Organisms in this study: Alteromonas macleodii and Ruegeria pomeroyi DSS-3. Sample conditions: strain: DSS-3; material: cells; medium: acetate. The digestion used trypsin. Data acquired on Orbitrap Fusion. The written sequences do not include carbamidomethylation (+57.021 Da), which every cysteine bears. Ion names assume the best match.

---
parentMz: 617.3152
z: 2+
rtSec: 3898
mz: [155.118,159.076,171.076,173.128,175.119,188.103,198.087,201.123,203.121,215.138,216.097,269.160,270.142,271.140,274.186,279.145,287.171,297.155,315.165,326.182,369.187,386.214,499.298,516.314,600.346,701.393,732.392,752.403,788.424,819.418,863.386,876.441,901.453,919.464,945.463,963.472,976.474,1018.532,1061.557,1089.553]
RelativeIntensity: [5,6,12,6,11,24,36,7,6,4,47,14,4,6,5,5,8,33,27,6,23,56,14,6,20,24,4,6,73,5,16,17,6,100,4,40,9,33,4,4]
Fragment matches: y1 +R at 175.119, y4 +PGG at 386.214, y5 +L at 499.298, y6 +T at 600.346, y7 +T at 701.393, y8 +S at 788.424, y9 +M at 919.464, y10 +V at 1018.532, b2 +NT at 216.097, b3 +V at 315.165, b9 at 945.463, y4-NH3 at 369.187, y9-H2O at 901.453, b2-H2O at 198.087, b3-H2O at 297.155, a2 at 188.103, a3 at 287.171, internal TV-CO at 173.128, internal TV at 201.123, internal TL at 215.138
Peptide call: NTVMSTTLPGGR
Match confidence: confident
Mods: none
Share of listed intensity explained: 76%
Cleavages seen: 9 of 11
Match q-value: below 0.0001
Protein's organism: Ruegeria pomeroyi
Measured neutral mass: 1232.616 Da
Order taken from the database: N1-T2
Probably mixed in: SAISGSTDLEVR (2+), giving b2 at 159.076, y2 at 274.186, y4 at 516.314, y7 at 819.418, y8 at 876.441, y9 at 963.472